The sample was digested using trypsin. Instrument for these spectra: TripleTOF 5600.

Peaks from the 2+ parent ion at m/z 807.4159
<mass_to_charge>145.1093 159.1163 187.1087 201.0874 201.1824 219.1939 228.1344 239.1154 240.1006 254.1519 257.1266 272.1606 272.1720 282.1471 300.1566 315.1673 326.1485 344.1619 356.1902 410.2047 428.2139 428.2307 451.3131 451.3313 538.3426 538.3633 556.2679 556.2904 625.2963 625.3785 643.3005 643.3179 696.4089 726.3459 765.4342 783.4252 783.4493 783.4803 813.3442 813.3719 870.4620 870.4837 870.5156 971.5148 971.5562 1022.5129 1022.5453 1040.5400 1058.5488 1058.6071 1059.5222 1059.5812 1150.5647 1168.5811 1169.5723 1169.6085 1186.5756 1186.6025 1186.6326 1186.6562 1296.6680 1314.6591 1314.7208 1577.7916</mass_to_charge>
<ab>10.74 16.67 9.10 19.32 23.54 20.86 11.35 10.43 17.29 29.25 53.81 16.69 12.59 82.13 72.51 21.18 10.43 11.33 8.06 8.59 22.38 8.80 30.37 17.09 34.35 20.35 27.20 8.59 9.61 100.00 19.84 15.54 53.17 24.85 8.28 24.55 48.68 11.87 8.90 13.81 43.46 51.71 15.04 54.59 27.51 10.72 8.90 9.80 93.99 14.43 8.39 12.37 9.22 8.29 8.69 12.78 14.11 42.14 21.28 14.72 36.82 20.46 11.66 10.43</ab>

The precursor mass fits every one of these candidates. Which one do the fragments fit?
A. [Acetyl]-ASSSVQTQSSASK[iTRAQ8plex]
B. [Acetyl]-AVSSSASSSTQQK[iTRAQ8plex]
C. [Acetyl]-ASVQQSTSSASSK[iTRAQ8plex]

C, i.e. [Acetyl]-ASVQQSTSSASSK[iTRAQ8plex]. Matched b and y ions: 5 for A, 3 for B and 15 for C.

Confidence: secure
Peak annotations: [(625.3785, "y_3+"), (1058.5488, "y_8+"), (282.1471, "b_3-H2O+"), (300.1566, "b_3+"), (971.5148, "y_7+"), (696.4089, "y_4+"), (870.4837, "y_6+"), (783.4493, "y_5+"), (1296.6680, "y_10-H2O+"), (538.3426, "y_2+"), (451.3131, "y_1+"), (556.2679, "b_5+"), (726.3459, "b_7-H2O+"), (428.2139, "b_4+"), (1186.6326, "y_9+"), (1314.6591, "y_10+"), (643.3005, "b_6+"), (201.0874, "b_2+"), (272.1606, "a_3+"), (813.3719, "b_8-H2O+"), (1169.6085, "y_9-NH3+"), (228.1344, "int(VQ)"), (1040.5400, "y_8-H2O+"), (625.2963, "b_6-H2O+"), (410.2047, "b_4-H2O+"), (1168.5811, "y_9-H2O+"), (765.4342, "y_5-H2O+"), (356.1902, "int(VQQ)")]